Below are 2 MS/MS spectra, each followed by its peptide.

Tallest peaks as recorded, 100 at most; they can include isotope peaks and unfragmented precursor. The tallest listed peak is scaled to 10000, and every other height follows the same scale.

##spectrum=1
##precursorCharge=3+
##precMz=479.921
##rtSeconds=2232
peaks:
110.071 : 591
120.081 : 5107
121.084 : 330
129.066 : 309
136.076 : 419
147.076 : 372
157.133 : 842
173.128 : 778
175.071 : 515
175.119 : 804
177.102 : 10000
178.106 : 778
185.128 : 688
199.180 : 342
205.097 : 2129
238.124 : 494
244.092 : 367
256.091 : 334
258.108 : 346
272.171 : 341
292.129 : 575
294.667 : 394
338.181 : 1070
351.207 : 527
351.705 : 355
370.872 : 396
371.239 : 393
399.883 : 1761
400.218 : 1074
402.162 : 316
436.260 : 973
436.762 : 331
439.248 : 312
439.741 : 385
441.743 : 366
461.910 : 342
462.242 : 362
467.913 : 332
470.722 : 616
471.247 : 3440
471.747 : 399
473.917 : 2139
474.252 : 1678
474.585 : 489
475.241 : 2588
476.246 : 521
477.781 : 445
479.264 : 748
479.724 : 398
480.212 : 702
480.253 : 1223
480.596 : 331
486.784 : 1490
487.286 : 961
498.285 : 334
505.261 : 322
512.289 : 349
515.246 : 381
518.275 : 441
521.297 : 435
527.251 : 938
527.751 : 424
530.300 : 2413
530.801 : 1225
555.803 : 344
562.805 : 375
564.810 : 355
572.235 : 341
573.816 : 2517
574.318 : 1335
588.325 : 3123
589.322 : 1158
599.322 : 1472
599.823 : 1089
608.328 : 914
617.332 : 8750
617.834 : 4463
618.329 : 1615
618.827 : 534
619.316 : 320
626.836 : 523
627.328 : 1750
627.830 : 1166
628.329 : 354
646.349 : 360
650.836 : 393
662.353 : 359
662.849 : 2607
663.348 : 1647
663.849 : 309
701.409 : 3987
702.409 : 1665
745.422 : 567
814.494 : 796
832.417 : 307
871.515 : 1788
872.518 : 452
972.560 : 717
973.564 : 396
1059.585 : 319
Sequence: GFSSSTGLIIHYR
Assignment confidence: 0.99
Next best: -
Intensity explained: 65%
Fragment matches: 175.119 = y1 +R, 338.181 = y2 +Y, 475.241 = y3 +H, 238.124 = y3^2, 588.325 = y4 +I, 294.667 = y4^2, 701.409 = y5 +I, 351.207 = y5^2, 814.494 = y6 +L, 871.515 = y7 +G, 436.260 = y7^2, 972.560 = y8 +T, 486.784 = y8^2, 1059.585 = y9 +S, 530.300 = y9^2, 573.816 = y10^2 +S, 617.332 = y11^2 +S, 205.097 = b2 +GF, 292.129 = b3 +S, 477.781 = y8-H2O^2, 521.297 = y9-H2O^2, 564.810 = y10-H2O^2, 608.328 = y11-H2O^2, 832.417 = b9-H2O, 177.102 = a2, 473.917 = prec-H2O^3, 147.076 = SS-CO internal, 175.071 = SS internal, 110.071 = immonium H, 120.081 = immonium F, 136.076 = immonium Y, 121.084 = immonium F isotope, 178.106 = a2 isotope, 436.762 = y7^2 isotope, 474.252 = prec-H2O^3 isotope, 474.585 = prec-H2O^3 2nd isotope, 476.246 = y3 isotope, 487.286 = y8^2 isotope, 530.801 = y9^2 isotope, 574.318 = y10^2 isotope, 617.834 = y11^2 isotope, 702.409 = y5 isotope, 872.518 = y7 isotope, 973.564 = y8 isotope

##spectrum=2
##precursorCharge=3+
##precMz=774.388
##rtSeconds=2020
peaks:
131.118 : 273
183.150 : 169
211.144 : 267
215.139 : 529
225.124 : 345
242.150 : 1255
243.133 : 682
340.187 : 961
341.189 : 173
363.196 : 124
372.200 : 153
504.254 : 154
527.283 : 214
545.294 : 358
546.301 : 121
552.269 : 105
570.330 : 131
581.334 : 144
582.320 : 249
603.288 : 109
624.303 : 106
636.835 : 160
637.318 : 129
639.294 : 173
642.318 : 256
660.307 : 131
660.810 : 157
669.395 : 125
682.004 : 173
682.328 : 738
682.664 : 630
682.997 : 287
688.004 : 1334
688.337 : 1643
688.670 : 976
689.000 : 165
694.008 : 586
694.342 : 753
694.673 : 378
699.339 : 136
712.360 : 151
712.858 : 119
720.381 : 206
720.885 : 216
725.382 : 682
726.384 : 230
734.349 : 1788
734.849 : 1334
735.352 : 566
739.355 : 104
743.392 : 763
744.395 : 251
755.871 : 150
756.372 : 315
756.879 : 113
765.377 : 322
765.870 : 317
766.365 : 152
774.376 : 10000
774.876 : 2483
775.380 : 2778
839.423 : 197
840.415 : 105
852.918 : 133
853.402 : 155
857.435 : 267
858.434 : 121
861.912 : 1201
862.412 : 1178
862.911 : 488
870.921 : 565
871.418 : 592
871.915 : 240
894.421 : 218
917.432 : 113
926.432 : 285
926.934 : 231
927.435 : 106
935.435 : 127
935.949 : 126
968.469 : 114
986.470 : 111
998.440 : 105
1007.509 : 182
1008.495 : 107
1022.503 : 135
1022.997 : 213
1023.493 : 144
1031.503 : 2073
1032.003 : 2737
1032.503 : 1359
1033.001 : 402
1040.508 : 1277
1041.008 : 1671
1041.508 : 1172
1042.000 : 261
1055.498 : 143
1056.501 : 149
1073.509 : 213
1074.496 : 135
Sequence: IQPLEPDSPTGLSENPTPATEK
Assignment confidence: 0.99
Next best: -
Intensity explained: 47%
Fragment matches: 545.294 = y5, 743.392 = y7 +PT, 372.200 = y7^2, 857.435 = y8 +N, 986.470 = y9 +E, 1073.509 = y10 +S, 870.921 = y17^2, 935.435 = y18^2 +E, 1040.508 = y20^2 +PL, 694.008 = y20^3, 242.150 = b2 +IQ, 581.334 = b5 +PLE, 527.283 = y5-H2O, 725.382 = y7-H2O, 363.196 = y7-H2O^2, 839.423 = y8-H2O, 840.415 = y8-NH3, 968.469 = y9-H2O, 1055.498 = y10-H2O, 712.360 = y14-H2O^2, 755.871 = y15-H2O^2, 861.912 = y17-H2O^2, 926.432 = y18-H2O^2, 1031.503 = y20-H2O^2, 225.124 = b2-NH3, 183.150 = PL-CO internal, 211.144 = PL internal, 215.139 = LE-CO internal, 243.133 = LE internal, 340.187 = PLE internal, 552.269 = PLEPD internal, 639.294 = PLEPDS internal, 341.189 = PLE internal isotope, 546.301 = y5 isotope, 694.342 = y20^3 isotope, 694.673 = y20^3 2nd isotope, 712.858 = y14-H2O^2 isotope, 726.384 = y7-H2O isotope, 744.395 = y7 isotope, 858.434 = y8 isotope, 862.412 = y17-H2O^2 isotope, 862.911 = y17-H2O^2 2nd isotope, 871.418 = y17^2 isotope, 871.915 = y17^2 2nd isotope, 926.934 = y18-H2O^2 isotope, 927.435 = y18-H2O^2 2nd isotope, 1032.003 = y20-H2O^2 isotope, 1032.503 = y20-H2O^2 2nd isotope, 1033.001 = y20-H2O^2 3rd isotope, 1041.008 = y20^2 isotope, 1041.508 = y20^2 2nd isotope, 1056.501 = y10-H2O isotope

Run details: Experimental condition: run type: standard. Fragmentation used: HCD. Origin: chemical peptide synthesis.